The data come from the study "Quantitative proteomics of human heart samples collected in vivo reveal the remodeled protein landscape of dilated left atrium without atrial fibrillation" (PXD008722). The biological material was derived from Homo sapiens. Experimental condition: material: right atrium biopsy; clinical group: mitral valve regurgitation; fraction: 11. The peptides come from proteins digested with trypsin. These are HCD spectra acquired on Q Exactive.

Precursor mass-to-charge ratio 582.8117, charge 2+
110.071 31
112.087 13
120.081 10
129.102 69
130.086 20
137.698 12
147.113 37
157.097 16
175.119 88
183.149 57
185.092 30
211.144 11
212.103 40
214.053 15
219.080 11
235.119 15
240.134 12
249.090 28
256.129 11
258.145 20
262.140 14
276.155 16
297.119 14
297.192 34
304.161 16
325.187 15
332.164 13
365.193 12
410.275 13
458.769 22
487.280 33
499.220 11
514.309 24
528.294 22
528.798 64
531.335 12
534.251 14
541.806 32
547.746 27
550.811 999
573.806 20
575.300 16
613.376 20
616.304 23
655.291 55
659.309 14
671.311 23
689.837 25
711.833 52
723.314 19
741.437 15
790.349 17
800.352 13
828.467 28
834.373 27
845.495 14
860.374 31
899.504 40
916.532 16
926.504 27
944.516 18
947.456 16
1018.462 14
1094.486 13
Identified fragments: 175.119 -> y1+, 531.335 -> y4+, 845.495 -> y7+, 916.532 -> y8+, 458.769 -> y8++, 249.090 -> b2+, 514.309 -> y4-NH3+, 613.376 -> y5-NH3+, 741.437 -> y6-NH3+, 828.467 -> y7-NH3+, 899.504 -> y8-NH3+, 185.092 -> b2-CH4SO+, 256.129 -> b3-CH4SO+, 926.504 -> b9-CH4SO+, 550.811 -> precursor-CH4SO++, 573.806 -> precursor-H2O++, 112.087 -> imm. R-NH3
Rank 1: TM(+15.99)ASQVSIRR
Confidence: fairly confident
Close rivals: none
PTMs: oxidation on M2 | Molecular formula: C46H85N17O16S | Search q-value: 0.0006 | Protein's organism: Homo sapiens | Neutral mass: 1163.609 Da | Order not shown by the fragments: T1-M2, S4-V6, S7-R9